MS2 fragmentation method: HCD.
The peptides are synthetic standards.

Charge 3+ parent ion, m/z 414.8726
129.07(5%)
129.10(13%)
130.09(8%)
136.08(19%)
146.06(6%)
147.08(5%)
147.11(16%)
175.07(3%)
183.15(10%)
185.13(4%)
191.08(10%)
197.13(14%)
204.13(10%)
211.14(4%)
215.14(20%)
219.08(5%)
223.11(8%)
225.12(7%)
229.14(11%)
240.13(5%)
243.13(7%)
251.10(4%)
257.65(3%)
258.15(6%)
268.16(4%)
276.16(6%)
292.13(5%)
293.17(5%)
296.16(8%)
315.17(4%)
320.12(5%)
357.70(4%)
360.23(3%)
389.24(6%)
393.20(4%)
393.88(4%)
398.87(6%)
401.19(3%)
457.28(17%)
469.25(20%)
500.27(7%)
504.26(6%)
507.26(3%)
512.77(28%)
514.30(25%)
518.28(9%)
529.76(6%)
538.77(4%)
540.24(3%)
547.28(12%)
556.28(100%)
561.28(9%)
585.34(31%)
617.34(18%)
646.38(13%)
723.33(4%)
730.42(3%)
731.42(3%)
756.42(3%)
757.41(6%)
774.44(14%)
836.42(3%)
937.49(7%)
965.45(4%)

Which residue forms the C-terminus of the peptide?
K, lysine.

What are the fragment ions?
y1-H2O+ 129.10
y1-NH3+ 130.09
immonium Y 136.08
internal SS-CO 147.08
y1+ 147.11
internal SS 175.07
a2+ 191.08
internal EL-CO 215.14
b2+ 219.08
internal SY-CO 223.11
internal EL-H2O 225.12
internal EL 243.13
internal SY 251.10
y2-H2O+ 258.15
y2+ 276.16
internal YQ 292.13
y3+ 389.24
y7++ 469.25
y4-H2O+ 500.27
y8-NH3++ 504.26
internal SYQK 507.26
y8++ 512.77
y4+ 518.28
b9-NH3++ 540.24
y9-H2O++ 547.28
y9++ 556.28
y5+ 646.38
y6-H2O+ 756.42
y6-NH3+ 757.41
y6+ 774.44
y7+ 937.49

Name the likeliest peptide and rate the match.
MSSYQKELEK
ID confidence: secure, 99%

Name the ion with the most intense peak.
The m/z 556.28 peak is y9++, meaning the last 9 residues (SSYQKELEK), charge 2+.

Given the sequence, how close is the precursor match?
Theoretical m/z = 414.8727, thus error = -0.2 ppm.

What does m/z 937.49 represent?
That's y7+ at m/z 937.49, in other words the last 7 residues (YQKELEK), charge 1+.